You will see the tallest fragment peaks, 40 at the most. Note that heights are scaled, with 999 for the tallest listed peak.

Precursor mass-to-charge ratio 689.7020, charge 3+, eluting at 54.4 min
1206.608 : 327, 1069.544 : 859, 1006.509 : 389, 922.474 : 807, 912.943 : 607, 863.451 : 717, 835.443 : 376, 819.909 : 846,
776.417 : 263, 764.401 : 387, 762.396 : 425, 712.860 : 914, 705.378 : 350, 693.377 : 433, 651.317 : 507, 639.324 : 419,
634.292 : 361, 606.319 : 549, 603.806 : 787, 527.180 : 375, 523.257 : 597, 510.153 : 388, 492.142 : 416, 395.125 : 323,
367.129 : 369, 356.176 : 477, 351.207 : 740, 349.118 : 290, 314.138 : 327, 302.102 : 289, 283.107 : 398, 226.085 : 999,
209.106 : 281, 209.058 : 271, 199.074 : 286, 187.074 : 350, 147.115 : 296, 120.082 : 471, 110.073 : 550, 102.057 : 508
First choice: HQINISPTDVVSAVTMAQR (fairly high, 90%)
Calculated monoisotopic mass: 2066.0579 Da
Explained intensity: 14%
Stretches of unproven order: H1-S6, P7-D9, V14-R19
Annotated peaks:
1206.608 : 327 "none", 1069.544 : 859 "none", 1006.509 : 389 "b_9", 922.474 : 807 "none", 912.943 : 607 "none", 863.451 : 717 "y_8", 835.443 : 376 "none", 819.909 : 846 "none",
776.417 : 263 "y_7", 764.401 : 387 "none", 762.396 : 425 "none", 712.860 : 914 "none", 705.378 : 350 "y_6", 693.377 : 433 "b_6", 651.317 : 507 "none", 639.324 : 419 "none",
634.292 : 361 "none", 606.319 : 549 "none", 603.806 : 787 "none", 527.180 : 375 "none", 523.257 : 597 "none", 510.153 : 388 "none", 492.142 : 416 "none", 395.125 : 323 "none",
367.129 : 369 "none", 356.176 : 477 "none", 351.207 : 740 "none", 349.118 : 290 "none", 314.138 : 327 "none", 302.102 : 289 "none", 283.107 : 398 "none", 226.085 : 999 "none",
209.106 : 281 "none", 209.058 : 271 "none", 199.074 : 286 "none", 187.074 : 350 "none", 147.115 : 296 "none", 120.082 : 471 "none", 110.073 : 550 "immonium H", 102.057 : 508 "none"
Likely interfering peptide: ENGEDVFAHFSAIQGDGFK/3 at m/z 689.99, with y_1 = 147.115; y_3 = 351.207; y_5 = 523.257; y_6 = 651.317; y_7 = 764.401; y_8 = 835.443; y_9 = 922.474; y_10 = 1069.544; y_11 = 1206.608

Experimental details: Sample conditions: material: bacterial cells; medium: meat simulation medium; time: exponential growth phase. Digestion of the proteins employed trypsin. Which instrument and fragmentation? Q Exactive HF-X and HCD.